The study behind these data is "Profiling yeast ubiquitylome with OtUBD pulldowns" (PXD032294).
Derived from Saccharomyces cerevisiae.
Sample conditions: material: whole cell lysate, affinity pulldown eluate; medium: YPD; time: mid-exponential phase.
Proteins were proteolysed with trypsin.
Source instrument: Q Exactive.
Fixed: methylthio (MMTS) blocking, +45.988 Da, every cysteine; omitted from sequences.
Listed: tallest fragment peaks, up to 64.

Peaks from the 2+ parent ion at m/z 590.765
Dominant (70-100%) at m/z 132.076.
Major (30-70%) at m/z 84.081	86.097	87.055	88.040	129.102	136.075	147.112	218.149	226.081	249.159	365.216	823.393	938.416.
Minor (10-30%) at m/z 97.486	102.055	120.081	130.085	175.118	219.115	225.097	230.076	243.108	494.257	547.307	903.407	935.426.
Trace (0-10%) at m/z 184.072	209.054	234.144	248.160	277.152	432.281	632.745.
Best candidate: NQDSNQEFAK (confident)
Modified residues: none; Calculated mass: 1179.5156 Da; Bonds covered: 6 of 9; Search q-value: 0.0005; Protein: Dolichyl-diphosphooligosaccharide--protein glycosyltransferase subunit WBP1 (WBP1, P33767); Organism: Saccharomyces cerevisiae; Measured neutral mass: 1179.515 Da; Residues whose order the peaks leave open: N1-Q2, S4-Q6
Peak labels: K-NH3 immonium at 84.081, a1 at 87.055, D immonium at 88.040, E immonium at 102.055, F immonium at 120.081, y1-H2O at 129.102, y1-NH3 at 130.085, y1 at 147.112, y2 at 218.149, b2-H2O at 225.097, b2-NH3 at 226.081, b2 at 243.108, y3 at 365.216, y4 at 494.257, y7 at 823.393, y8 at 938.416